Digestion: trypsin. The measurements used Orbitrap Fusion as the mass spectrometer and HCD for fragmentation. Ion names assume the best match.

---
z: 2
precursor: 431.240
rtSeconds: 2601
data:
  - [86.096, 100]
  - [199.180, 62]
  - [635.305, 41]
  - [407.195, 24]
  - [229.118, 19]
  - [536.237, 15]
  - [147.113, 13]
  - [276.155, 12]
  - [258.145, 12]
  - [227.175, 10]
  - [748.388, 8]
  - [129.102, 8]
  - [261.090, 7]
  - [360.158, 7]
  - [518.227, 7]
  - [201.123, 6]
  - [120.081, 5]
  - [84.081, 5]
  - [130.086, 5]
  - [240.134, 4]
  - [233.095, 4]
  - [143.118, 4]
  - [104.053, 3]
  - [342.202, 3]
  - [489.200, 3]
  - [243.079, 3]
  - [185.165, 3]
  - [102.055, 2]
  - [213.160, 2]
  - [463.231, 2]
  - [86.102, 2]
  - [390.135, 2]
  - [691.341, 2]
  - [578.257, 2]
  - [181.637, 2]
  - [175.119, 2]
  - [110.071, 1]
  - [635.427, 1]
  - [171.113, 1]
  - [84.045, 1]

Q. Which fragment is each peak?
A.
147.113,y1 +K
276.155,y2 +E
407.195,y3 +M
536.237,y4 +E
635.305,y5 +V
748.388,y6 +I
227.175,b2 +LI
129.102,y1-18
130.086,y1-17
258.145,y2-18
518.227,y4-18
199.180,a2
185.165,internal-IV-28
201.123,internal-VE-28
213.160,internal-IV
229.118,internal-VE
233.095,internal-EM-28
243.079,internal-EM-18
261.090,internal-EM
342.202,internal-IVE
360.158,internal-VEM
390.135,internal-EME
489.200,internal-VEME
84.045,E-18 immonium
84.081,K-17 immonium
86.096,L/I immonium
102.055,E immonium
104.053,M immonium

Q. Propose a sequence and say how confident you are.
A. LIVEMEK - 99%

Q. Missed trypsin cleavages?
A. No.

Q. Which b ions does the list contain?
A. b2.

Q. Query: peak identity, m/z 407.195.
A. m/z 407.195 is identified as y3, representing the last 3 residues (MEK), charge 1+.

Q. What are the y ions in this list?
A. y1, y2, y3, y4, y5 and y6.